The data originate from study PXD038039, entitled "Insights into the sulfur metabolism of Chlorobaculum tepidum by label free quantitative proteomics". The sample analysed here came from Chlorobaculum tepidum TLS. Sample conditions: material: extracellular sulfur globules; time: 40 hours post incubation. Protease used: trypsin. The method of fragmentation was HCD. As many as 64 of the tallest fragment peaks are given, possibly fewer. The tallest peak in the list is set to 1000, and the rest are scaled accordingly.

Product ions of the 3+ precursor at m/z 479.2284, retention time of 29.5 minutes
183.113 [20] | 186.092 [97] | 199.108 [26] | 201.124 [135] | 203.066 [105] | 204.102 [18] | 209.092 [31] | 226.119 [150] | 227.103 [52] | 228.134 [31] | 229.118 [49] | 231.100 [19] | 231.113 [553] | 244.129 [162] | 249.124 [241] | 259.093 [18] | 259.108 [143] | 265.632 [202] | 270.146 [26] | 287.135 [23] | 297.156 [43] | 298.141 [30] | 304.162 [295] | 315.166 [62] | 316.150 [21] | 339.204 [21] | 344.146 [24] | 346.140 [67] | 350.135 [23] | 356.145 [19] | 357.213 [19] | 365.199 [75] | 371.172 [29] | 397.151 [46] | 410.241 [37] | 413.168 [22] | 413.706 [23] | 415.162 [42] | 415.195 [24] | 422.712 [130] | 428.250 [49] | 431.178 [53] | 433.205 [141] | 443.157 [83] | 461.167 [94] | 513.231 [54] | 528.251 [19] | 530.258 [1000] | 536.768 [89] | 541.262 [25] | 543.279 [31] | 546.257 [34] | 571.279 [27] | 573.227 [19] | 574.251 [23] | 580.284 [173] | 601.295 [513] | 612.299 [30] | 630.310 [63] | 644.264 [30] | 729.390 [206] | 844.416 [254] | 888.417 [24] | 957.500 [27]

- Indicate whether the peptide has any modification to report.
  Negative.

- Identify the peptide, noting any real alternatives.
  1. EFSDIDKAPEER, probability 99%

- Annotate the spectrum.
  y4+ = 530.258 | y5+ = 601.295 | y2+ = 304.162 | y7+ = 844.416 | a2+ = 249.124 | y6+ = 729.390 | y4++ = 265.632 | y10++ = 580.284 | internal DK = 244.129 | b2-H2O+ = 259.108 | y3+ = 433.205 | internal DI-CO = 201.124 | y7++ = 422.712 | internal SD = 203.066 | b4-H2O+ = 461.167 | y9++ = 536.768 | y6++ = 365.199 | b3-H2O+ = 346.140 | internal DKA = 315.166 | y4-NH3+ = 513.231 | internal SDID = 431.178 | internal PE = 227.103 | internal IDKA = 428.250 | internal DI = 229.118 | internal PE-H2O = 209.092 | internal APE = 298.141 | y10-H2O++ = 571.279 | y8+ = 957.500 | internal PE-CO = 199.108 | internal DID = 344.146 | y3-H2O+ = 415.195 | b8-H2O+ = 888.417 | internal FSD = 350.135 | y2-NH3+ = 287.135 | b5-H2O+ = 574.251 | y7-H2O++ = 413.706 | internal SDI = 316.150 | internal PEE = 356.145 | internal EE-CO = 231.100 | internal IDK = 357.213 | y9-NH3++ = 528.251 | internal EE = 259.093

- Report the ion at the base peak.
  Identity of m/z 530.258: y4+ - the last 4 residues (PEER), charge 1+.

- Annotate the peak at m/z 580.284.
  The identity of the m/z 580.284 peak is y10++: the last 10 residues (SDIDKAPEER), charge 2+.